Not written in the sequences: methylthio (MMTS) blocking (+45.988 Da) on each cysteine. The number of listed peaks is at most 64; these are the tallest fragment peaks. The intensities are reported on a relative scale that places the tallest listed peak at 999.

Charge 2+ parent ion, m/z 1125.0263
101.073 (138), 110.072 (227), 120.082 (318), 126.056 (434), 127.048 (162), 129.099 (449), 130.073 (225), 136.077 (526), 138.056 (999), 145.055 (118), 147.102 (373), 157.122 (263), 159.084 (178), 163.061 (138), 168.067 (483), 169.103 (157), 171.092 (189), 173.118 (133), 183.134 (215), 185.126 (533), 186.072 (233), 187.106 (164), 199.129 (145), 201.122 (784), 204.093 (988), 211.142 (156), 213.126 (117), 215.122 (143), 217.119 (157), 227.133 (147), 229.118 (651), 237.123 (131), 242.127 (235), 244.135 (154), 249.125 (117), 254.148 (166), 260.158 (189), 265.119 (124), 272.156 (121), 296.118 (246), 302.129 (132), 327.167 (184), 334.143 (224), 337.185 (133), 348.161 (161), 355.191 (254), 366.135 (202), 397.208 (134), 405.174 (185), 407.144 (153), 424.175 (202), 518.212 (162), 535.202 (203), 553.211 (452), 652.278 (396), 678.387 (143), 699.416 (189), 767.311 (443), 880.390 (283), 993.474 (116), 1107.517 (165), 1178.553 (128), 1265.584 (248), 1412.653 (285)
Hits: {"IASTYSDVFSANILDVEQCK": "99%"}
Modifications: only the fixed ones
Formula: C97H153N23O34S2
Calculated mass: 2248.0392 Da
Share of listed intensity explained: 27%
Bonds covered: 10 of 19
Observed mass: 2248.038 Da
Stretches of unproven order: I1-A2, S3-V8, E17-K20
Ions assigned:
- immonium F, 120.082
- immonium Y, 136.077
- b2, 185.126
- b3-H2O, 254.148
- y3-NH3, 407.144
- y4-H2O, 535.202
- y4, 553.211
- y5, 652.278
- y6, 767.311
- y7, 880.390
- y8, 993.474
- y9, 1107.517
- y10, 1178.553
- y11, 1265.584
- y12, 1412.653

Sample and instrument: Organism(s): Solanum tuberosum. Recorded for this sample: material: tuber tissue. The peptides come from proteins digested with trypsin. The instrument in this experiment was Q Exactive.